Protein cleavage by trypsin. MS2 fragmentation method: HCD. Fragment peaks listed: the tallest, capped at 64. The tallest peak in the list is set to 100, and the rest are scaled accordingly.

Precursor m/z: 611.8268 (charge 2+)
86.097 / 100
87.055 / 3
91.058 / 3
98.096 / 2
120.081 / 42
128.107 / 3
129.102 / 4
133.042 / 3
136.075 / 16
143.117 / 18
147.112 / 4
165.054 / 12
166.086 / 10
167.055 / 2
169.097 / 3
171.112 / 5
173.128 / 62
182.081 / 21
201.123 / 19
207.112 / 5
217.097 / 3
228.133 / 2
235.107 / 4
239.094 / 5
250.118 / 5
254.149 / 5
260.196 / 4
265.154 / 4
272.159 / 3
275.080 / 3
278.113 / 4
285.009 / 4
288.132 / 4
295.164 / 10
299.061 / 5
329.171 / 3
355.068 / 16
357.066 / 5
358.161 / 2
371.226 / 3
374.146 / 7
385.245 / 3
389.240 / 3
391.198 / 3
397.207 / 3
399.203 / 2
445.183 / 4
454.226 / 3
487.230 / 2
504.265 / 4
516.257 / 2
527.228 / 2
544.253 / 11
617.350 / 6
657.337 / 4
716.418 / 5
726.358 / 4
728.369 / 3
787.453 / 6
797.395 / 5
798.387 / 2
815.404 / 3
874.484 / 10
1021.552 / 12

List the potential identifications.
AVC(+57.02)NVIASLLY - 0.99

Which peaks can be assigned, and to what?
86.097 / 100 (imm. L/I)
87.055 / 3 (imm. N)
91.058 / 3 (none)
98.096 / 2 (none)
120.081 / 42 (none)
128.107 / 3 (none)
129.102 / 4 (none)
133.042 / 3 (imm. C(cam))
136.075 / 16 (imm. Y)
143.117 / 18 (a2)
147.112 / 4 (none)
165.054 / 12 (none)
166.086 / 10 (none)
167.055 / 2 (none)
169.097 / 3 (none)
171.112 / 5 (b2)
173.128 / 62 (none)
182.081 / 21 (y1)
201.123 / 19 (none)
207.112 / 5 (none)
217.097 / 3 (none)
228.133 / 2 (none)
235.107 / 4 (none)
239.094 / 5 (none)
250.118 / 5 (none)
254.149 / 5 (int IAS-H2O)
260.196 / 4 (none)
265.154 / 4 (none)
272.159 / 3 (int IAS)
275.080 / 3 (none)
278.113 / 4 (none)
285.009 / 4 (none)
288.132 / 4 (none)
295.164 / 10 (y2)
299.061 / 5 (none)
329.171 / 3 (none)
355.068 / 16 (none)
357.066 / 5 (none)
358.161 / 2 (none)
371.226 / 3 (int VIAS)
374.146 / 7 (int VC(+57.02)N)
385.245 / 3 (int IASL)
389.240 / 3 (none)
391.198 / 3 (none)
397.207 / 3 (none)
399.203 / 2 (none)
445.183 / 4 (b4)
454.226 / 3 (none)
487.230 / 2 (int C(+57.02)NVI)
504.265 / 4 (none)
516.257 / 2 (a5)
527.228 / 2 (b5-NH3)
544.253 / 11 (b5)
617.350 / 6 (none)
657.337 / 4 (b6)
716.418 / 5 (none)
726.358 / 4 (none)
728.369 / 3 (b7)
787.453 / 6 (none)
797.395 / 5 (b8-H2O)
798.387 / 2 (none)
815.404 / 3 (b8)
874.484 / 10 (none)
1021.552 / 12 (none)

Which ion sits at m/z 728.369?
m/z 728.369 is due to b7, that is, the first 7 residues (AVCNVIA), charge 1+.

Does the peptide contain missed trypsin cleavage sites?
Count: 0.

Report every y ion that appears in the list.
y1 and y2.

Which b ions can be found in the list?
b2, b4, b5, b6, b7 and b8.